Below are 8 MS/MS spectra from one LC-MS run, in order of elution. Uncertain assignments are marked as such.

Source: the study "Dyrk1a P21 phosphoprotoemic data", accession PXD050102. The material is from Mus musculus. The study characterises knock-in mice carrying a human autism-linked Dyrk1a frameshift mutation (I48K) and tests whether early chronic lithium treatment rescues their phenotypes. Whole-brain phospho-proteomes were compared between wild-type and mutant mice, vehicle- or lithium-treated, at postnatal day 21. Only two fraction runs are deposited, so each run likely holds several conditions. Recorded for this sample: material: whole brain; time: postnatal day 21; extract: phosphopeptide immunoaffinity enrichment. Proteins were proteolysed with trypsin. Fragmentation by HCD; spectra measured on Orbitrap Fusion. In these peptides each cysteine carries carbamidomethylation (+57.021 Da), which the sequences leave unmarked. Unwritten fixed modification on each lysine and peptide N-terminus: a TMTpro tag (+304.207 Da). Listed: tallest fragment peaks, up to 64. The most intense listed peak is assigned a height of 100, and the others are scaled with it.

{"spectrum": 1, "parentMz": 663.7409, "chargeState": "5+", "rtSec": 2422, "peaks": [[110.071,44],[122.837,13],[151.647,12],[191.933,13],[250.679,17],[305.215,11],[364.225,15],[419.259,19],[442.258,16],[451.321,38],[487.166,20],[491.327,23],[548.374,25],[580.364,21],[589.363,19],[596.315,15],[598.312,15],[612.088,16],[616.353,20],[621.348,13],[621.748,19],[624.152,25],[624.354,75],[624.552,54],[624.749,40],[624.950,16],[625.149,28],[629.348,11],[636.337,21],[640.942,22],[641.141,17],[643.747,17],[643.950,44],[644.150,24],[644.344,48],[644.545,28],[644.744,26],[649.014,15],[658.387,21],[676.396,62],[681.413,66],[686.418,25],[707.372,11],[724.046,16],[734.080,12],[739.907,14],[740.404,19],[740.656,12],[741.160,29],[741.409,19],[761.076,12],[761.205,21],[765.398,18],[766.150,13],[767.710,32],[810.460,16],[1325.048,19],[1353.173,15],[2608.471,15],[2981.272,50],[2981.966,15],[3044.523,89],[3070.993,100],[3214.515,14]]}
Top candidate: NLGSPPKS[+79.9663]PTHAS[+79.9663]PQHTQTEK
Confidence: tentative
Other possibilities: NLGSPPKS[+79.9663]PT[+79.9663]HASPQHTQTEK - speculative; NLGSPPKS[+79.9663]PTHASPQHT[+79.9663]QTEK - speculative
The fragments leave the site open.
Observed mass: 3313.668 Da
Marked peaks (first sequence):
110.071 imm H
305.215 whole tag
419.259 b1+
451.321 y1+
580.364 y2+
589.363 b3+
644.150 precursor-H3PO4^5
658.387 b4-H2O+
676.396 b4+
681.413 y3+
686.418 b8-H3PO4++

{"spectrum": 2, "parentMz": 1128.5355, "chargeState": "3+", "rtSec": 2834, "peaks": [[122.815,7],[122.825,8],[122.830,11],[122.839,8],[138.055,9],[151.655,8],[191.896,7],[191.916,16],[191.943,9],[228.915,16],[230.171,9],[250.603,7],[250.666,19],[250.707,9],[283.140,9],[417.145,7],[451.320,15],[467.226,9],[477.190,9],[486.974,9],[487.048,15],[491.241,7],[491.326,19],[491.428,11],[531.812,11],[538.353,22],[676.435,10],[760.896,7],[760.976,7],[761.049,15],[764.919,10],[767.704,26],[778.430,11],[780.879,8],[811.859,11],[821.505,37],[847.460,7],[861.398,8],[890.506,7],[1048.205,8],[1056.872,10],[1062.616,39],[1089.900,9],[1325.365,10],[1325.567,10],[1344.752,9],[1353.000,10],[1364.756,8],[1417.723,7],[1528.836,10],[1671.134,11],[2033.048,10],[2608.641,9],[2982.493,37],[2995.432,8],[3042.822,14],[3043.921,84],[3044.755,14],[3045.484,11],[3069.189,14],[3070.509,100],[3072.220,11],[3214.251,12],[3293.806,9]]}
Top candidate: GAHAHS[+79.9663]GPTS[+79.9663]AGSSSVPSPGQPGSPSVSK
Confidence: speculative
Other possibilities: GAHAHS[+79.9663]GPTSAGS[+79.9663]SSVPSPGQPGSPSVSK - speculative; GAHAHS[+79.9663]GPTSAGSS[+79.9663]SVPSPGQPGSPSVSK - speculative; GAHAHS[+79.9663]GPTSAGSSS[+79.9663]VPSPGQPGSPSVSK - speculative
The fragments leave the site open.
Observed mass: 3382.585 Da
Marked peaks (first sequence):
451.320 y1+
531.812 y8++
538.353 y2+
764.919 y13++
778.430 b5+
821.505 y5+
847.460 b6-H3PO4+
1062.616 y8+
1344.752 y11+
1528.836 y13+

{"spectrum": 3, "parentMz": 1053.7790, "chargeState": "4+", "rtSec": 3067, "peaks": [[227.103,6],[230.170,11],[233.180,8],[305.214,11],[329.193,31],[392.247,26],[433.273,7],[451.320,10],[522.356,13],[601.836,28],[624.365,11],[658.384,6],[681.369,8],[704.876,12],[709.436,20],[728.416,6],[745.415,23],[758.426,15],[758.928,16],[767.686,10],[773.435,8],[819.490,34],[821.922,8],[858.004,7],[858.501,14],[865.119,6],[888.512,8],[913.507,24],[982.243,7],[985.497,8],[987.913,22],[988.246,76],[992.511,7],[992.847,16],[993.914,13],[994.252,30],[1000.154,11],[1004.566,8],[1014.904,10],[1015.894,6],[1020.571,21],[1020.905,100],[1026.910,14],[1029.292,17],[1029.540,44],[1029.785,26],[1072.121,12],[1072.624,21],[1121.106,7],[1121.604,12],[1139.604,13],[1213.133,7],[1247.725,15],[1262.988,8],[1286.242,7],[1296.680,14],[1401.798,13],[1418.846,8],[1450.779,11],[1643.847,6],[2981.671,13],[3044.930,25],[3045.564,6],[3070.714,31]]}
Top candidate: QGPASPAPEPSQAPAPPSPTRPAPDHS[+79.9663]PPLTRPPDGPR
Confidence: tentative
Other possibilities: none found
Observed mass: 4211.087 Da
Marked peaks:
305.214 whole tag
329.193 y3+
433.273 b1+
601.836 y11++
658.384 b4+
704.876 y13-H3PO4++
745.415 b5+
913.507 b7+
1029.292 precursor-H3PO4++++
1029.540 precursor-H3PO4++++ M+1
1029.785 precursor-H3PO4++++ M+2
1139.604 b9+
1296.680 y25-H3PO4++

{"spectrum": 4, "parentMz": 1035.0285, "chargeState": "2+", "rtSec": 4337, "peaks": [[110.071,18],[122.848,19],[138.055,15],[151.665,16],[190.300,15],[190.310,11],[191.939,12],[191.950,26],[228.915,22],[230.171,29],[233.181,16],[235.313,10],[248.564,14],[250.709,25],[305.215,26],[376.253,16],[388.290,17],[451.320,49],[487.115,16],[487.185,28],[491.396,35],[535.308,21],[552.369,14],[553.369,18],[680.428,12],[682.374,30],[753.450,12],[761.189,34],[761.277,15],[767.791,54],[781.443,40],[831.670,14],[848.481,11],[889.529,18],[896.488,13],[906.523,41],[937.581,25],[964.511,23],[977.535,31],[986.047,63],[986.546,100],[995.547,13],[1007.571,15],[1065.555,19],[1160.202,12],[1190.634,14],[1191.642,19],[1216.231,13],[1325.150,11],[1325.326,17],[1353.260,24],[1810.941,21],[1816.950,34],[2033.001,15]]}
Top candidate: TEFVGGS[+79.9663]TPEQTK
Confidence: good
Other possibilities: none found
Error: +2.4 ppm | Bonds covered: 8 of 12 | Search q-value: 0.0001 | Observed mass: 2068.042 Da
Marked peaks:
305.215 whole tag
451.320 y1+
535.308 b2+
552.369 y2+
680.428 y3+
682.374 b3+
753.450 a4+
781.443 b4+
906.523 y5+
964.511 b7-H3PO4+
986.047 precursor-H3PO4++
986.546 precursor-H3PO4++ M+1
1007.571 y6+
1065.555 b8-H3PO4+
1190.634 y9-H3PO4+
1191.642 y9-H3PO4+ M+1

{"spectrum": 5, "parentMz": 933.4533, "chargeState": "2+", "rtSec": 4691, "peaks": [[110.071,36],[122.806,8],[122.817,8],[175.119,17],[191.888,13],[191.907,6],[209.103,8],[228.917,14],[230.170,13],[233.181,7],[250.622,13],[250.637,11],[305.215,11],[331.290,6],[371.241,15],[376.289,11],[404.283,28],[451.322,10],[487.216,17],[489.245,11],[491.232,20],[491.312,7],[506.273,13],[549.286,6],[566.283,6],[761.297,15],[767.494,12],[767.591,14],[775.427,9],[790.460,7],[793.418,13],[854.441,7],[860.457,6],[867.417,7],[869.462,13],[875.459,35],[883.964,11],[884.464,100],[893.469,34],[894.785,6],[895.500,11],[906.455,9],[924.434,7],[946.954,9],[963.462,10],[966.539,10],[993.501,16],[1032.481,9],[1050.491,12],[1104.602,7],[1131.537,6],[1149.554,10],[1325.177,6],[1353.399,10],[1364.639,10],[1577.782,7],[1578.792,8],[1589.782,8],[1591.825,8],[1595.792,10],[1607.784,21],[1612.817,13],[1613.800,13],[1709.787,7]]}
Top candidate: VSQSS[+79.9663]AESLSPSFR
Confidence: fair
Other possibilities: VSQS[+79.9663]SAESLSPSFR - speculative
The fragments leave the site open.
Observed mass: 1864.892 Da
Marked peaks (first sequence):
175.119 y1+
305.215 whole tag
376.289 a1+
404.283 b1+
489.245 y4-NH3+
491.312 b2+
506.273 y4+
775.427 b5-H3PO4+
793.418 y7+
884.464 precursor-H3PO4++
993.501 y9+
1149.554 y11-H3PO4+
1364.639 y13-H3PO4+

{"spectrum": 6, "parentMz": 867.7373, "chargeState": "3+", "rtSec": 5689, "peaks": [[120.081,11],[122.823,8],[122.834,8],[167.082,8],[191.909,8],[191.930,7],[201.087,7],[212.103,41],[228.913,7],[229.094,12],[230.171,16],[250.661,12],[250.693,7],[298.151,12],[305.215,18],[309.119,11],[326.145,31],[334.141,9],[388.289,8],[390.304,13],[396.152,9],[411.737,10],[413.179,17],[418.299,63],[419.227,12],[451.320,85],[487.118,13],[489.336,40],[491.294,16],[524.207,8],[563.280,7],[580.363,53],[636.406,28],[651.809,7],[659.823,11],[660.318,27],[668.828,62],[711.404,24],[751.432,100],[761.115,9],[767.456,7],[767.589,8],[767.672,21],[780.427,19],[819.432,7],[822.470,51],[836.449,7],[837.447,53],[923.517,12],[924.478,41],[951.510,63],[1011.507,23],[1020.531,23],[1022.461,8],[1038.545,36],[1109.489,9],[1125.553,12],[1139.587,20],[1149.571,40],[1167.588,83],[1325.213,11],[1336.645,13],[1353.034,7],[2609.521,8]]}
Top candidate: IAFDAESEPNNSSGS[+79.9663]MEK
Confidence: firm
Other possibilities: none found
Error: -2.4 ppm | Bonds covered: 13 of 17 | Observed mass: 2600.190 Da
Marked peaks:
120.081 imm F
201.087 int. AE
212.103 int. PN
229.094 int. NN
305.215 whole tag
326.145 int. PNN
334.141 int. AFD
390.304 a1+
413.179 int. PNNS
418.299 b1+
419.227 y5-H3PO4++
451.320 y1+
489.336 b2+
563.280 y8-H3PO4++
580.363 y2+
636.406 b3+
668.828 y10-H3PO4++
711.404 y3+
751.432 b4+
780.427 y4-H3PO4+
822.470 b5+
837.447 y5-H3PO4+
923.517 a6+
924.478 y6-H3PO4+
951.510 b6+
1011.507 y7-H3PO4+
1020.531 b7-H2O+
1022.461 y6+
1038.545 b7+
1109.489 y7+
1125.553 y8-H3PO4+
1139.587 a8+
1149.571 b8-H2O+
1167.588 b8+
1336.645 y10-H3PO4+

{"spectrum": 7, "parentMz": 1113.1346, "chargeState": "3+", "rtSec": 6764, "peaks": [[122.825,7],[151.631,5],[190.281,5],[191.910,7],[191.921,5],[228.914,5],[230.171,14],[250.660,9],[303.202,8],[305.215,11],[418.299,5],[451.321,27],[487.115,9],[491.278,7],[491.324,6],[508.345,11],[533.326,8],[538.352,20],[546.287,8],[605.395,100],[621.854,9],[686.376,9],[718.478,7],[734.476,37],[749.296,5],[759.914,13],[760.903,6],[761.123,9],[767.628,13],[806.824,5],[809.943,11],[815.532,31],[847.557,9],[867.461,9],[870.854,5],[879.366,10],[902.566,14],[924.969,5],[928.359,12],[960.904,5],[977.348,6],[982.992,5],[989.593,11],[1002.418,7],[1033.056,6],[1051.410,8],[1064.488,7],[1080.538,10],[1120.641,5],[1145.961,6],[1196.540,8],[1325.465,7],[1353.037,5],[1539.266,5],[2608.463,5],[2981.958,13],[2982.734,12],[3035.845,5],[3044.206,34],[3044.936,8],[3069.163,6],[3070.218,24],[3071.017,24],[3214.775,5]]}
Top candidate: LDSS[+79.9663]EMDHS[+79.9663]ENEDYTMSSPLPGK
Confidence: tentative
Other possibilities: LDS[+79.9663]SEMDHS[+79.9663]ENEDYTMSSPLPGK - tentative
The fragments leave the site open.
Observed mass: 3336.382 Da
Marked peaks (first sequence):
303.202 y3++
305.215 whole tag
418.299 b1+
451.321 y1+
508.345 y2+
533.326 b2+
605.395 y3+
718.478 y4+
749.296 b10-H3PO4++
815.532 y5+
902.566 y6+
928.359 b13-H3PO4++
977.348 b13++
989.593 y7+
1064.488 b7-H3PO4+
1120.641 y8+

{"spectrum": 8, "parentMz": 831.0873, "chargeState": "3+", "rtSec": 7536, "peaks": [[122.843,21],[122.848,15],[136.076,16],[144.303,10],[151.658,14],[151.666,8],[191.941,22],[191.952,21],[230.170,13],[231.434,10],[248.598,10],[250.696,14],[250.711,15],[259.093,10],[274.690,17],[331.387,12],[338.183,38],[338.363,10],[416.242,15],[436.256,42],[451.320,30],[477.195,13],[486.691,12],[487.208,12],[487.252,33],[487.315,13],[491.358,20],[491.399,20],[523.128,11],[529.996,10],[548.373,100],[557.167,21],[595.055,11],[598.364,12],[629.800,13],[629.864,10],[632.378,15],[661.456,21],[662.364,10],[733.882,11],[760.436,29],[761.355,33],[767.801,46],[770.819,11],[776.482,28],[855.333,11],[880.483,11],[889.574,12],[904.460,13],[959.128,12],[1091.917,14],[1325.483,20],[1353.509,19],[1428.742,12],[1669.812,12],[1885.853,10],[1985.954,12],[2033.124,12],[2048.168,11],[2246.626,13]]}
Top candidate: MPVQAS[+79.9663]SCEEVLDLPK
Confidence: tentative
Other possibilities: MPVQASS[+79.9663]CEEVLDLPK - tentative
The fragments leave the site open.
Observed mass: 2490.240 Da
Marked peaks (first sequence):
274.690 y2++
436.256 b1+
451.320 y1+
548.373 y2+
632.378 b3+
661.456 y3+
760.436 b4+
776.482 y4+
889.574 y5+